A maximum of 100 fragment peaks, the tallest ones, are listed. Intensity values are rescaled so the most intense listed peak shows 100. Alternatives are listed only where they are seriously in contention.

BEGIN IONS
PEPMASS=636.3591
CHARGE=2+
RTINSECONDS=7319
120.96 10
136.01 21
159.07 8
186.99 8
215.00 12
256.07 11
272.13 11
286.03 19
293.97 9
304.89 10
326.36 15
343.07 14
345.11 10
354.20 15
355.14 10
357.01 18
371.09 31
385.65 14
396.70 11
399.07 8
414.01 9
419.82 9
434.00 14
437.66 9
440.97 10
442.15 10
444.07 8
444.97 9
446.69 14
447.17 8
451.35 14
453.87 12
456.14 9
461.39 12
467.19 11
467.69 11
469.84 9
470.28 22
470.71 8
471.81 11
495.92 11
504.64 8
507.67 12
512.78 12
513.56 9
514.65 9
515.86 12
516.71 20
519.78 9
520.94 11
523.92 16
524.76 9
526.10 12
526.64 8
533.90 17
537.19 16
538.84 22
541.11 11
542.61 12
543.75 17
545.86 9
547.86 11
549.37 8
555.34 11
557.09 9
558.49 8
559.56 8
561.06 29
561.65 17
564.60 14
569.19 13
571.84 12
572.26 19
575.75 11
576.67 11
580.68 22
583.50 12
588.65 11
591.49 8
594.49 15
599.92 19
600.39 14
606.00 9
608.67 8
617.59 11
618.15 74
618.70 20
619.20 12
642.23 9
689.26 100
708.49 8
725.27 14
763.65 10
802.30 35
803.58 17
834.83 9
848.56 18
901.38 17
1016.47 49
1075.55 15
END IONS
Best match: AAIDVLAGFAAPR
Estimated probability: 0.99
Molecular formula: C58H94N16O16 | Share of listed intensity explained: 29% | Protein: UDP-N-acetylmuramoyl-tripeptide--D-alanyl-D-alanine ligase (murF, Q0K6M0) | Location: 352-364 | Taxon: Cupriavidus necator | Precursor neutral mass: 1270.704 Da | Residues the ladder does not order: A1-I3, P12-R13
Ion assignments:
b3	256.07
y2	272.13
y3	343.07
b4	371.09
y4	414.01
a5	442.15
y9^2	451.35
b5	470.28
y5	561.06
y6	618.15
y7	689.26
y8	802.30
y9	901.38
y10	1016.47

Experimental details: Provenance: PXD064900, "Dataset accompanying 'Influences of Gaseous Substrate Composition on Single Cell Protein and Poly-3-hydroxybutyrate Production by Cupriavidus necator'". The material is from Cupriavidus necator H16. Conditions of this sample: strain: H16 (ATCC 17699); material: cell pellet; medium: defined minimal medium DSM 55 modified. Protease for the digest: trypsin. Measurements were performed with Orbitrap Fusion Lumos as the instrument. Fragment masses are of low resolution, good to about 0.5 m/z.